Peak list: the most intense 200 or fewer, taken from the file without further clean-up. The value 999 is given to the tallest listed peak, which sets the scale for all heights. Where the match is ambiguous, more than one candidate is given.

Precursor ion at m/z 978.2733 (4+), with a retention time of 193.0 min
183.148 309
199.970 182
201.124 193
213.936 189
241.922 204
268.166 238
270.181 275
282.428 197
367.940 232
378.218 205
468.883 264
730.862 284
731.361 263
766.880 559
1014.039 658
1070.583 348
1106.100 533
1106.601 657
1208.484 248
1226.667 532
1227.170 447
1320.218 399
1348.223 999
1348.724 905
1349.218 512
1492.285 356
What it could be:
1. GIVFGPLDESSIGWQIALHAYREGAQVALSNVATAIR, 60%
Observed mass: 3909.064 Da
Assigned peaks:
1014.039	y19(2+)
1070.583	y20(2+)
1106.100	y21(2+)
1226.667	y23(2+)
1348.223	y25(2+)
270.181	b3
201.124	internal SI
268.166	internal GPL
1106.601	y21(2+) isotope
1227.170	y23(2+) isotope
1348.724	y25(2+) isotope
1349.218	y25(2+) 2nd isotope

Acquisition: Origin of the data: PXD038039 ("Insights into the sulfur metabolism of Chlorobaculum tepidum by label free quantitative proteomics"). The sample was taken from Chlorobaculum tepidum TLS. Experimental condition: material: whole cell lysate; time: 20 hours post incubation. Digestion: trypsin. The peptide ions were fragmented by HCD.